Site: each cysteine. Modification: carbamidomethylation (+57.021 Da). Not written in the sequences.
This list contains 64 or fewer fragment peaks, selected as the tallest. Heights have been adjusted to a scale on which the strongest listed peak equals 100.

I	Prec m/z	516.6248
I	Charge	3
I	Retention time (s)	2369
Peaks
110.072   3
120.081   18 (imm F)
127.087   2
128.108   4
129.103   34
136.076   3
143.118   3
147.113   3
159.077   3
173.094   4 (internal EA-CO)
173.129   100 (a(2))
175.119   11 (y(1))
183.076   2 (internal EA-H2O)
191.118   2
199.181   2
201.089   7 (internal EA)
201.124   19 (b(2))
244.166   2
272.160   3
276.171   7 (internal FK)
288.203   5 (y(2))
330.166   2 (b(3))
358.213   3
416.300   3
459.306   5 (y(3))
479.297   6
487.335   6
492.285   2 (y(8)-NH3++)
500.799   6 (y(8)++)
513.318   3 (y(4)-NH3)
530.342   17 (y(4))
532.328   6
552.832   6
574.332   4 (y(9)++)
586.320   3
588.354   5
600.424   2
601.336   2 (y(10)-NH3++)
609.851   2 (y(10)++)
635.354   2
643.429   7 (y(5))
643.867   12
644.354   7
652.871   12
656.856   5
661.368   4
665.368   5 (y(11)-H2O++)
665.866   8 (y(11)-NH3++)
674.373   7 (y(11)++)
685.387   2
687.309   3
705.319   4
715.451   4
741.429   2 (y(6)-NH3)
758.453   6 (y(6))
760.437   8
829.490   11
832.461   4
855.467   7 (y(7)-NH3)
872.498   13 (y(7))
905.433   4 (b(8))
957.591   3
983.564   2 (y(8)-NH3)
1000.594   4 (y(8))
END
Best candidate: SIEAFKNDLAK[Carbamyl]IR (fairly high, 90%)
Formula: C68H114N20O21; Theoretical neutral mass: 1546.8467 Da; Share of listed intensity explained: 60%; Bond coverage: 11 of 12; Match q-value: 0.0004; Precursor neutral mass: 1546.853 Da; Stretches of unproven order: S1-I2

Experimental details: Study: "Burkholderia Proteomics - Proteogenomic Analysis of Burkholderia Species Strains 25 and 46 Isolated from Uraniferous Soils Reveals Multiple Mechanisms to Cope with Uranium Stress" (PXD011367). Organism(s): Burkholderia sp. H5.7(2011). Proteins were subjected to digestion with trypsin. Run on Q Exactive.